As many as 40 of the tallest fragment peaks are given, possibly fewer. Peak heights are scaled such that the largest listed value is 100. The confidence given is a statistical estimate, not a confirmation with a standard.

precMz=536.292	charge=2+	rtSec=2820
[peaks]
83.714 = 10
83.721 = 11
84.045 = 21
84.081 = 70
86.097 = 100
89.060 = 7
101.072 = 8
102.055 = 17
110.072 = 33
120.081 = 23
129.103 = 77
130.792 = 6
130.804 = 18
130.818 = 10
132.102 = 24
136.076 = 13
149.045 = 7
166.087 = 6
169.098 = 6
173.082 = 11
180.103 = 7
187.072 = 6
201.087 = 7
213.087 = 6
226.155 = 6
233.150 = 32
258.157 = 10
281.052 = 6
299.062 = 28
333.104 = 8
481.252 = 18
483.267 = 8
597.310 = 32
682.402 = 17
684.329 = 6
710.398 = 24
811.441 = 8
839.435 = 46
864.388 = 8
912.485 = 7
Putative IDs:
#1 TRPQNIETL - 0.99
Molecular formula: C45H78N14O16 | Calculated mass: 1070.5720 Da | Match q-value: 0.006 | Protein match: Sperm-associated antigen 6 (SPAG6, O75602) | Position in protein: 29-37 | Order not shown by the fragments: T1-R2, P3-Q4
Labelled peaks: 84.045 -> imm E-H2O, 86.097 -> imm L/I, 101.072 -> imm Q, 102.055 -> imm E, 132.102 -> y1, 233.150 -> y2, 258.157 -> b2, 483.267 -> b4, 597.310 -> b5, 682.402 -> a6, 710.398 -> b6, 811.441 -> a7, 839.435 -> b7

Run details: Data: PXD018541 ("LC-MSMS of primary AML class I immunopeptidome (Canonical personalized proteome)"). Sampled organism(s): Homo sapiens. Digestion: none; peptides measured without protease treatment. Measurements were performed with Q Exactive HF as the instrument.